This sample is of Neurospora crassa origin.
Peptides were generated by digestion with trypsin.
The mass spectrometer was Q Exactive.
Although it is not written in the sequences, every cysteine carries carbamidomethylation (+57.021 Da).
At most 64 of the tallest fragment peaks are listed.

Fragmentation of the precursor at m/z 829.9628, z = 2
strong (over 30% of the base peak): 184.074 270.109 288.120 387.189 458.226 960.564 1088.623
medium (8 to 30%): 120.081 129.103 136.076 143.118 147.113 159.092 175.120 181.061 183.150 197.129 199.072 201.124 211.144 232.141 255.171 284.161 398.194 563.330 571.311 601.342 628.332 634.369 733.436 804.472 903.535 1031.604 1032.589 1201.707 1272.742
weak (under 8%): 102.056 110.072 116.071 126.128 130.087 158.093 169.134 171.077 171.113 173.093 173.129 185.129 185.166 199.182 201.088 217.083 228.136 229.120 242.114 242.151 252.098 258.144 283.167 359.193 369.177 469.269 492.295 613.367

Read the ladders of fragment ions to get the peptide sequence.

Precursor: m/z 829.9628; charge: 2+; neutral mass: 1657.911 Da.

The y series is read from the C-terminus and starts from water plus a proton (19.018):
y1 175.120: +156.102 = R
y2 232.141: +57.021 = G
y4 492.295: +260.154 = maybe F + L/I; order not shown
y5 563.330: +71.035 = A
y6 634.369: +71.039 = A
y7 733.436: +99.067 = V
y8 804.472: +71.036 = A
y(n) 960.564: +156.092 = maybe R, or G + V; order not shown
y(n) 1031.604: +71.040 = A
y(n) 1088.623: +57.019 = G
y(n) 1201.707: +113.084 = L/I
y(n) 1272.742: +71.035 = A
MH+ minus the last y ion: 386.18 = a gap (residues unknown)

b ions, from the N-terminus, starting at a proton (1.007):
b2 217.083: +216.076 = maybe D + T, or E + S; order not shown
b3 288.120: +71.037 = A
b4 387.189: +99.069 = V
b5 458.226: +71.037 = A
b6 571.311: +113.085 = L/I
b7 628.332: +57.021 = G

What the steps support is (216.076 Da)AVALGA(156.092 Da)AVAA(260.154 Da)GR; they leave the rest open. L is written for L/I.

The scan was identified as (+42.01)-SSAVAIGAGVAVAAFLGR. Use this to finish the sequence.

(+42.01)-SS weighs 216.075, for the gap of 216.076.
GV weighs 156.090, for the gap of 156.092.
FL weighs 260.152, for the gap of 260.154.
The whole peptide comes to 1657.915 Da, against 1657.911 measured.

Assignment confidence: 0.99
Annotated peaks:
- b4, 387.189
- b3, 288.120
- b5, 458.226
- y12, 1088.623
- b3-H2O, 270.109
- y10, 960.564
- immonium F, 120.081
- y8, 804.472
- y13, 1201.707
- y14, 1272.742
- y11, 1031.604
- y1, 175.120
- b6, 571.311
- y7, 733.436
- y6, 634.369
- b7, 628.332
- b2-H2O, 199.072
- int AV-CO, 143.118
- y5, 563.330
- y2, 232.141
- y4, 492.295
- b4-H2O, 369.177
- int AV, 171.113
- a1, 102.056
- b2, 217.083
- int AVA, 242.151
- int AGV, 228.136
- int SAV, 258.144
- int AI, 185.129
- y1-NH3, 158.093
- a4, 359.193